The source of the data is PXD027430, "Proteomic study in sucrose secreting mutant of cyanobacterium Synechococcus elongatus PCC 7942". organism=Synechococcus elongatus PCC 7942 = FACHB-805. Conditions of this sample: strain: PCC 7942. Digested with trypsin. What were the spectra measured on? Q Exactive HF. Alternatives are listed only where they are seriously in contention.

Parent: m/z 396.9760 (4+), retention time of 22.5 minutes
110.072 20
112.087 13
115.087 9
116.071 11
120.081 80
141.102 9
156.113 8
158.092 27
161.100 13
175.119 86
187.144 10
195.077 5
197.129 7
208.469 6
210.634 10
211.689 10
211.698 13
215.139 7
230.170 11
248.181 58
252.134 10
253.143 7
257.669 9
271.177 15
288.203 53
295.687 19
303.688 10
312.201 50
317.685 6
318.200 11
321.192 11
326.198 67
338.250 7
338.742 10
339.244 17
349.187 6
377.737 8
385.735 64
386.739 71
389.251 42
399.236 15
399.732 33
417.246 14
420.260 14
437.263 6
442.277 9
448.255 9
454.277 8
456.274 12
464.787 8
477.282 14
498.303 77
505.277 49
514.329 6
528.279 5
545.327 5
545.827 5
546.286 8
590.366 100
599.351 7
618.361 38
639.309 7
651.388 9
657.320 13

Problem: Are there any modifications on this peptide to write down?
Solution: Yes - a TMT 6/10/11-plex tag on the N-terminus.

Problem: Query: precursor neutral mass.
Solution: With 1.00728 as the proton mass, (m/z − 1.00728) × 4 = 1583.875 Da.

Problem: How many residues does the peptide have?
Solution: Residues: 10.

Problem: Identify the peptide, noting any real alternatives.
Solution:
- [TMT6plex]-RQHFLQEELR (almost certain)

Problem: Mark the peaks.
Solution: 110.072 imm(H); 112.087 imm(R-NH3); 120.081 imm(F); 158.092 y1-NH3; 175.119 y1; 230.170 whole tag; 257.669 b2^2; 271.177 y2-NH3; 288.203 y2; 317.685 b3-NH3^2; 326.198 b3^2; 399.236 y3-H2O; 399.732 b4^2; 417.246 y3; 456.274 b5^2; 514.329 b2; 528.279 y4-H2O; 546.286 y4; 651.388 b3; 657.320 y5-NH3

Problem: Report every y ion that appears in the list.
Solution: y1, y2, y3 and y4.

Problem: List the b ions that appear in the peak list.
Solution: b2, b3, b4 and b5.

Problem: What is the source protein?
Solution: Gluconokinase (Synpcc7942_0148, Q31RY9), residues 64 to 73; it is shared, with other genes numbering 1.

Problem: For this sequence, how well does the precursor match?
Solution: A theoretical m/z of 396.9757 puts the error at +0.9 ppm.